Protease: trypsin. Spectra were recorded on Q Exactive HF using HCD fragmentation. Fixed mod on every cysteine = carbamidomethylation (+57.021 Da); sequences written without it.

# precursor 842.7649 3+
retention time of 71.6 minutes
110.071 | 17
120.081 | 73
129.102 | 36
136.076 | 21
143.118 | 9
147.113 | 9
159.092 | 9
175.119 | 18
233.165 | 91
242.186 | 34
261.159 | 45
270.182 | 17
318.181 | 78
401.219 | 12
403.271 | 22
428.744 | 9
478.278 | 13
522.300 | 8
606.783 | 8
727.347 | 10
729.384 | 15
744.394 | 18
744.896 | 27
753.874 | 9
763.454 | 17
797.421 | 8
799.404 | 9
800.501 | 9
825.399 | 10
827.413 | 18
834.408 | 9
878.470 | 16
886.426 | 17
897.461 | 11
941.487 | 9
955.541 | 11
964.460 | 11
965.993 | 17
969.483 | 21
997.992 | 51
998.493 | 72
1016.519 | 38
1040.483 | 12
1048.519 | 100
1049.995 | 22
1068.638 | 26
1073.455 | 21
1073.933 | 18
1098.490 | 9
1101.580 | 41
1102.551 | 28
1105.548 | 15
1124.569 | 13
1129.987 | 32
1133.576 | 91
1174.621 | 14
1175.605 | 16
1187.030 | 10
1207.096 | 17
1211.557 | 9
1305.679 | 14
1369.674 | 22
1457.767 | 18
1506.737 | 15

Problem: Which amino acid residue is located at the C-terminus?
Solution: The residue is arginine (R).

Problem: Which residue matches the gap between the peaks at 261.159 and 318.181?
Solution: Gap: 57.022 | Match: glycine (G) | Residue mass: 57.021

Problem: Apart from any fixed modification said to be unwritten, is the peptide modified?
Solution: Yes, the peptide bears oxidation on M14.

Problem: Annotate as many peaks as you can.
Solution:
- immonium H, 110.071
- immonium F, 120.081
- immonium Y, 136.076
- y1, 175.119
- a2, 233.165
- b2, 261.159
- b3, 318.181
- y4, 522.300
- y13++, 753.874
- y6, 763.454
- y14++, 827.413
- y7, 878.470
- y18-CH4SO++, 965.993
- y17++, 969.483
- y18++, 997.992
- y18++ iso1, 998.493
- y19-CH4SO++, 1016.519
- y19++, 1048.519
- y21-H2O++, 1124.569
- y21++, 1133.576
- y22++, 1207.096
- y12-CH4SO, 1305.679
- y12, 1369.674
- y13, 1506.737

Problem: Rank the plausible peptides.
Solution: IFGLTGGNIFHGSM(ox)SLDQLYLAR 0.99

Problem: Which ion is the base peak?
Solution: m/z: 1048.519 | Ion: y19++ | Description: the last 19 residues (TGGNIFHGSMSLDQLYLAR), charge 2+

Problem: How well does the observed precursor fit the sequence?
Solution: Computed m/z 842.7652, giving -0.3 ppm error.

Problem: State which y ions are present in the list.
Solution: y1, y4, y6, y7, y12, y13, y14, y17, y18, y19, y21 and y22.